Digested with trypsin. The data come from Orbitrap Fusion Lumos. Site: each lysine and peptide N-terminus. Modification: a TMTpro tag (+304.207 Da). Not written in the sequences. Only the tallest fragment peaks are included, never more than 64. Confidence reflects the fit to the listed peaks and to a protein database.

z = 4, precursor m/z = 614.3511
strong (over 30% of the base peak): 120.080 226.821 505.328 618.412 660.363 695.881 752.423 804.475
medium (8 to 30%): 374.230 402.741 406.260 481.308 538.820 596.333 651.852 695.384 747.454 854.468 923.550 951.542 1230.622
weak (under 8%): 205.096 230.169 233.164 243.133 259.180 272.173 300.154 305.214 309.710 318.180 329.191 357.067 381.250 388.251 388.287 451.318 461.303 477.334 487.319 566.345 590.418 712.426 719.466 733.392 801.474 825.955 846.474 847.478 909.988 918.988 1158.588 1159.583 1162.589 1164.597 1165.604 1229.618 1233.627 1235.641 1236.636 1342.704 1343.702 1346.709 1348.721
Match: TVLEGFLAQDDSLKGPR
Probability: 99%
Modified residues: only the fixed ones
Formula: C97[13C]14H182N24[15N]4O33
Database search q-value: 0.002
Protein: Dienelactone hydrolase family protein (Bd0982, Q6MP81)
Species: Bdellovibrio bacteriovorus
Precursor neutral mass: 2453.375 Da
Residues the ladder does not order: S12-L13, P16-R17
Assigned peaks: imm(F) = 120.08, internal-GF = 205.10, internal-LE = 243.13, y2 = 272.17, internal-LEG = 300.15, tag ion = 305.21, internal-GFL = 318.18, y3 = 329.19, y4++ = 381.25, b1 = 406.26, a2 = 477.33, y6++ = 481.31, b2-H2O = 487.32, b2 = 505.33, y7++ = 538.82, a3 = 590.42, y8++ = 596.33, b3 = 618.41, y9-NH3++ = 651.85, y9++ = 660.36, y10++ = 695.88, b4 = 747.45, y11++ = 752.42, b5 = 804.48, y12++ = 825.96, y13++ = 854.47, y14-H2O++ = 909.99, y14++ = 918.99, a6 = 923.55, b6 = 951.54